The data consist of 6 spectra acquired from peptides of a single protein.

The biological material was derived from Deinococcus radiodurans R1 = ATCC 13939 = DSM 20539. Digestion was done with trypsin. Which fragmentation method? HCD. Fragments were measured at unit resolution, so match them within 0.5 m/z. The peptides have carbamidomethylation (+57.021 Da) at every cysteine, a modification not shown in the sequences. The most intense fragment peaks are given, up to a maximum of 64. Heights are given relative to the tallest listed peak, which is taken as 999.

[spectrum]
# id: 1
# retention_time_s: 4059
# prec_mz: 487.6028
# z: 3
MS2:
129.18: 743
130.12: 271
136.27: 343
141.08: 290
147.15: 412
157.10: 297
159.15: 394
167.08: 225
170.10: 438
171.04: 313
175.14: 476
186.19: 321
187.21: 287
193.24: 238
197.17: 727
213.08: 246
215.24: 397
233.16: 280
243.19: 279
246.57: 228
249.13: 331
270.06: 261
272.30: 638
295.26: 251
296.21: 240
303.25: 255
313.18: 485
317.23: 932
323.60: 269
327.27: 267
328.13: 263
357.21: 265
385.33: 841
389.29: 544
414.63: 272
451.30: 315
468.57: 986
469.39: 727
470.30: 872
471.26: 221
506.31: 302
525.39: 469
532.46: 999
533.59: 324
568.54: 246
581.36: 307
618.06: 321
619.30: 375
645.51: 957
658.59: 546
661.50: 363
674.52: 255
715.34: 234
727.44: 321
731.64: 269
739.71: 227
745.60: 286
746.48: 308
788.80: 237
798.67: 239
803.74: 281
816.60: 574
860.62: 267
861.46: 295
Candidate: KFLPGDSAIM[+15.9949]IPR
Confidence: 99%
Also possible: none found
Labelled peaks:
m/z 175.14: y1
m/z 272.30: y2
m/z 385.33: y3
m/z 193.24: y3^2
m/z 532.46: y4
m/z 645.51: y5
m/z 323.60: y5^2
m/z 803.74: y7
m/z 389.29: b3
m/z 658.59: b6
m/z 745.60: b7
m/z 816.60: b8
m/z 533.59: y4 13C

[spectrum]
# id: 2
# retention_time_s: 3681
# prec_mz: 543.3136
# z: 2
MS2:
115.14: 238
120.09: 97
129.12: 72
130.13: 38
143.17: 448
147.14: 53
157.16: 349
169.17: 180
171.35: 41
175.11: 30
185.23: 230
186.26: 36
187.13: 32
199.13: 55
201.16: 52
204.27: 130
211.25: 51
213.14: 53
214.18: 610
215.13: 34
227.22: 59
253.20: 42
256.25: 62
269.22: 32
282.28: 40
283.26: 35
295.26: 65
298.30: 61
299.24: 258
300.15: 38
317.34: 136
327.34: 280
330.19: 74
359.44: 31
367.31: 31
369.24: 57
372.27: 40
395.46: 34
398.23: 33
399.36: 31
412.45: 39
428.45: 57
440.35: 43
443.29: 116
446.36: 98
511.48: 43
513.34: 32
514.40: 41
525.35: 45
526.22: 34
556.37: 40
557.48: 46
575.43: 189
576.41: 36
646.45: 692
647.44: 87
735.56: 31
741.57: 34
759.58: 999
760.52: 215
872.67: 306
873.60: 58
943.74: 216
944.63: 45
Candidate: AAAILAEELGK
Confidence: 99%
Also possible: none found
Labelled peaks:
m/z 147.14: y1
m/z 204.27: y2
m/z 317.34: y3
m/z 446.36: y4
m/z 575.43: y5
m/z 646.45: y6
m/z 759.58: y7
m/z 872.67: y8
m/z 943.74: y9
m/z 143.17: b2
m/z 214.18: b3
m/z 327.34: b4
m/z 440.35: b5
m/z 511.48: b6
m/z 557.48: y5-H2O
m/z 115.14: a2
m/z 412.45: a5
m/z 299.24: a4 or y3-H2O
m/z 576.41: y5 13C
m/z 647.44: y6 13C
m/z 760.52: y7 13C
m/z 873.60: y8 13C
m/z 944.63: y9 13C

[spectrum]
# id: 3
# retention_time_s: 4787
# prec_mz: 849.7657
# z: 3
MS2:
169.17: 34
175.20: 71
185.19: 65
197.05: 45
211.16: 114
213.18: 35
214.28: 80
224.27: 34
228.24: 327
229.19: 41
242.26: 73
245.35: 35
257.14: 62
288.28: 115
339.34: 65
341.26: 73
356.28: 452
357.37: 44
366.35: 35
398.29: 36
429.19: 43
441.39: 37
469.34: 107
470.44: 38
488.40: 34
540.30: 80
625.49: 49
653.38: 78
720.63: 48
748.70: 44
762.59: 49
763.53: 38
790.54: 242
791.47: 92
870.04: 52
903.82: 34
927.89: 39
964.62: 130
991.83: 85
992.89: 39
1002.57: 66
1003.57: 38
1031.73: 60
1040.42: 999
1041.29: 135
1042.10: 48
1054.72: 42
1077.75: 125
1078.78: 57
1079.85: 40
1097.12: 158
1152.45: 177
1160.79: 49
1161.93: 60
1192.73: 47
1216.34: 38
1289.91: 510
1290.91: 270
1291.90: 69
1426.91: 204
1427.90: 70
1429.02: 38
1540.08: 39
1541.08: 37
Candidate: VQQLPGADAQLHPDLPYSEAELR
Confidence: 99%
Also possible: none found
Labelled peaks:
m/z 175.20: y1
m/z 288.28: y2
m/z 488.40: y4
m/z 964.62: y8
m/z 1077.75: y9
m/z 1192.73: y10
m/z 1289.91: y11
m/z 1426.91: y12
m/z 870.04: y15^2
m/z 991.83: y18^2
m/z 1040.42: y19^2
m/z 1160.79: y21^2
m/z 228.24: b2
m/z 356.28: b3
m/z 469.34: b4
m/z 1152.45: y21-NH3^2
m/z 211.16: b2-NH3
m/z 339.34: b3-NH3
m/z 357.37: b3 13C
m/z 1078.78: y9 13C
m/z 1290.91: y11 13C
m/z 1427.90: y12 13C

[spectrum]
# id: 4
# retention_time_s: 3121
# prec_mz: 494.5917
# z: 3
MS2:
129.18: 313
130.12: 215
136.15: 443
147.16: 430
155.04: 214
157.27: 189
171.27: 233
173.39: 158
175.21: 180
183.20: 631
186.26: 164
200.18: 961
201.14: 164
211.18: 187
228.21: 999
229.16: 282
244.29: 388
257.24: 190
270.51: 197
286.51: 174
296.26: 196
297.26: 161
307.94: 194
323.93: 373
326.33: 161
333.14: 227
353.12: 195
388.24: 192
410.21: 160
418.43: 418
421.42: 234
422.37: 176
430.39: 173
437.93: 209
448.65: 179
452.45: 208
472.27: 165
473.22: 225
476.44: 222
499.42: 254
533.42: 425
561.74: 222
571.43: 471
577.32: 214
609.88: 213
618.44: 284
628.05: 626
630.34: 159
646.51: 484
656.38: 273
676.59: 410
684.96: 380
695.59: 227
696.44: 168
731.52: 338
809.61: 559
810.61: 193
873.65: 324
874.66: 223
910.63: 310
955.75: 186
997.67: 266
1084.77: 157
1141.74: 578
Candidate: LNLGSSTYLDRDK
Confidence: 99%
Also possible: none found
Labelled peaks:
m/z 147.16: y1
m/z 418.43: y3
m/z 533.42: y4
m/z 646.51: y5
m/z 323.93: y5^2
m/z 809.61: y6
m/z 910.63: y7
m/z 997.67: y8
m/z 499.42: y8^2
m/z 1084.77: y9
m/z 1141.74: y10
m/z 571.43: y10^2
m/z 628.05: y11^2
m/z 684.96: y12^2
m/z 228.21: b2
m/z 129.18: y1-H2O
m/z 244.29: y2-H2O
m/z 136.15: imm(Y)
m/z 810.61: y6 13C

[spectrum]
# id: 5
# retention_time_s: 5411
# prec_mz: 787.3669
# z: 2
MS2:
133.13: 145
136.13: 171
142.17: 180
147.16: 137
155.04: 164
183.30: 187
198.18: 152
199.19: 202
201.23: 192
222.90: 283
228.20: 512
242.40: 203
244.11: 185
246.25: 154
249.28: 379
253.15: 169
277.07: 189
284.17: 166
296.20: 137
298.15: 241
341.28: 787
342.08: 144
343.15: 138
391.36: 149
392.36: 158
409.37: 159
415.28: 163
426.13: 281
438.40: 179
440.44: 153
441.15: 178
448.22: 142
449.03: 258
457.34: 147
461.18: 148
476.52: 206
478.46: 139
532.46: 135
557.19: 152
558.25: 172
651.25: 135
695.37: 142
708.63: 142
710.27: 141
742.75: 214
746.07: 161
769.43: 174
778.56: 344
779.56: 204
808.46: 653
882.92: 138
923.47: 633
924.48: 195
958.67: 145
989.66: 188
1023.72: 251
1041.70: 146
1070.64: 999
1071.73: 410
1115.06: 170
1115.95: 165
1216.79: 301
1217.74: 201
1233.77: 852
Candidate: GGILYFDGQFDDAR
Confidence: 99%
Also possible: none found
Labelled peaks:
m/z 246.25: y2
m/z 808.46: y7
m/z 923.47: y8
m/z 1070.64: y9
m/z 1233.77: y10
m/z 228.20: b3
m/z 341.28: b4
m/z 778.56: precursor-H2O^2
m/z 136.13: imm(Y)
m/z 924.48: y8 13C
m/z 1071.73: y9 13C

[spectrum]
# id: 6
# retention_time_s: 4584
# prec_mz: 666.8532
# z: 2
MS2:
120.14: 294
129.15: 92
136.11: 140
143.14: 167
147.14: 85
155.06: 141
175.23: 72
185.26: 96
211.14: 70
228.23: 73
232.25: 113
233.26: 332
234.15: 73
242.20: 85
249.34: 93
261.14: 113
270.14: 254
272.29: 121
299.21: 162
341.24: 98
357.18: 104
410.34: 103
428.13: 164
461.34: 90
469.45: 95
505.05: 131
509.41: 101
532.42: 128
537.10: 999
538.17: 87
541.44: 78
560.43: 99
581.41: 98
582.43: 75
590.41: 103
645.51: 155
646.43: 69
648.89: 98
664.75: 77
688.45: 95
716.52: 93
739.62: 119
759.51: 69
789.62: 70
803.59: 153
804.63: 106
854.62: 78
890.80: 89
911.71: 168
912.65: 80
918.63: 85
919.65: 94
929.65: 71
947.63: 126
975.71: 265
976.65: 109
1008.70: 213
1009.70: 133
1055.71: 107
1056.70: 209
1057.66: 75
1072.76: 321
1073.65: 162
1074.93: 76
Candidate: FLPGDSAIM[+15.9949]IPR
Confidence: 99%
Also possible: none found
Labelled peaks:
m/z 175.23: y1
m/z 272.29: y2
m/z 532.42: y4
m/z 645.51: y5
m/z 716.52: y6
m/z 803.59: y7
m/z 918.63: y8
m/z 975.71: y9
m/z 1072.76: y10
m/z 537.10: y10^2
m/z 261.14: b2
m/z 688.45: b7
m/z 233.26: a2
m/z 646.43: y5 13C
m/z 976.65: y9 13C
m/z 1073.65: y10 13C

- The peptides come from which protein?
  Glycerol-3-phosphate dehydrogenase (DR_1019, Q9RVK8).

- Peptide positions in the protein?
  LNLGSSTYLDRDK (133-145), GGILYFDGQFDDAR (160-173), KFLPGDSAIMIPR (262-274), FLPGDSAIMIPR (263-274), VQQLPGADAQLHPDLPYSEAELR (433-455), AAAILAEELGK (491-501).

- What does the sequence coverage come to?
  The peptides include 74 of the 522 residues of the protein (14%).